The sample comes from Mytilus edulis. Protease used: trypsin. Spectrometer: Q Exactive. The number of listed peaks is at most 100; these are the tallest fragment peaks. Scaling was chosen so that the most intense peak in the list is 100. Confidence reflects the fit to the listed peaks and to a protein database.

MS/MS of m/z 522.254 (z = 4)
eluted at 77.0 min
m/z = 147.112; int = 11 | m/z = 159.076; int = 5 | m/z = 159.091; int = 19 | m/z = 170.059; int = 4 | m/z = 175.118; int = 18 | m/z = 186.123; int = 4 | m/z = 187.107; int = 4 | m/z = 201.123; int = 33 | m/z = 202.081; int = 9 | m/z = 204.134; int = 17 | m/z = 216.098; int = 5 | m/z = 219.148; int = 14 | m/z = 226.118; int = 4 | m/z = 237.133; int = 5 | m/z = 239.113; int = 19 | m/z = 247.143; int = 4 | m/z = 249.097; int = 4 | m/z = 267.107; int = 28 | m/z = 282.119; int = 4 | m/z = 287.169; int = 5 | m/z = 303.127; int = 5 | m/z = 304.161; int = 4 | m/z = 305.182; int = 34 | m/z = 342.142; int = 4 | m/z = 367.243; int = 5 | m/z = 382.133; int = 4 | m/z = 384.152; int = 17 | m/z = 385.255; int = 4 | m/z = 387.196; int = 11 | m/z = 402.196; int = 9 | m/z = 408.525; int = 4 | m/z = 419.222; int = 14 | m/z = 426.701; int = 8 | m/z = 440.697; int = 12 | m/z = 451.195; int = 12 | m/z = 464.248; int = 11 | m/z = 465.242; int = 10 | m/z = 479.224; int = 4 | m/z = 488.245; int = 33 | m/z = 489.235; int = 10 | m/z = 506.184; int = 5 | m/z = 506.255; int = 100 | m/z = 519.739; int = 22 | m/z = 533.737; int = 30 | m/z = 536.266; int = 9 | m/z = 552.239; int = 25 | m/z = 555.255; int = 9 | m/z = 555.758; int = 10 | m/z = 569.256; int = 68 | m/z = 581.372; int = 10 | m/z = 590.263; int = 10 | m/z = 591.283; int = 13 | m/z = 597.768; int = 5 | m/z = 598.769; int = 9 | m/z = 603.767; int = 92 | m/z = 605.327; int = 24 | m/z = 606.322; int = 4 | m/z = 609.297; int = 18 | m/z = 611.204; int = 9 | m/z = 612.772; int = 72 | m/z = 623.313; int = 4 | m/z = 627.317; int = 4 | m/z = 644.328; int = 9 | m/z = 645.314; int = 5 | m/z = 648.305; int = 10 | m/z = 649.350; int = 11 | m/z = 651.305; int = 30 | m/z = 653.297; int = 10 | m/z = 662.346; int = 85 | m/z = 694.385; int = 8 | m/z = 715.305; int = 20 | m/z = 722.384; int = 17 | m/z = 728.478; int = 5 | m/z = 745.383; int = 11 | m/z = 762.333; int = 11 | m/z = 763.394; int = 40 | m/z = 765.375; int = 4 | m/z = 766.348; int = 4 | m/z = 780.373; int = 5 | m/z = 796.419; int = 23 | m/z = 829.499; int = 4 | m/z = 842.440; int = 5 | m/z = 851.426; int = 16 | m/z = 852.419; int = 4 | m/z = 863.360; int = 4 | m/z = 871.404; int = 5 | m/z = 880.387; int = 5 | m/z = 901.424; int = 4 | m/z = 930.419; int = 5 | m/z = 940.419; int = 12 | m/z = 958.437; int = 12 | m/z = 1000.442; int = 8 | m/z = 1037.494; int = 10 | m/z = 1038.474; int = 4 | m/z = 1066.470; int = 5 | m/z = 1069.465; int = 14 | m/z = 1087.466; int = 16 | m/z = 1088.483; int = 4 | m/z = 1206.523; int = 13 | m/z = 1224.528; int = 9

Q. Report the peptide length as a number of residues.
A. 19 amino acid residues.

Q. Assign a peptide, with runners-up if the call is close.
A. HEDNDRLWASVTGVSNTGK
Confidence: firm, 99%
Other possibilities: none in contention

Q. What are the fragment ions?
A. y1 147.112 | int(AS) 159.076 | imm W 159.091 | y2-H2O 186.123 | y2-NH3 187.107 | int(VT) 201.123 | int(SN) 202.081 | y2 204.134 | int(NT) 216.098 | a2 239.113 | b2-H2O 249.097 | b2 267.107 | y3-H2O 287.169 | int(SNT) 303.127 | y3 305.182 | b3 382.133 | b6^2 384.152 | y4-NH3 402.196 | y4 419.222 | b7^2 440.697 | y5-H2O 488.245 | y5-NH3 489.235 | y5 506.255 | b8^2 533.737 | b9^2 569.256 | b10-H2O^2 603.767 | y6 605.327 | b5 611.204 | b10^2 612.772 | y7-H2O 644.328 | y7-NH3 645.314 | b11-H2O^2 653.297 | y7 662.346 | y8-H2O 745.383 | y8 763.394 | b7-NH3 863.360 | b7 880.387 | a8 1038.474 | b8 1066.470 | b10-H2O 1206.523 | b10 1224.528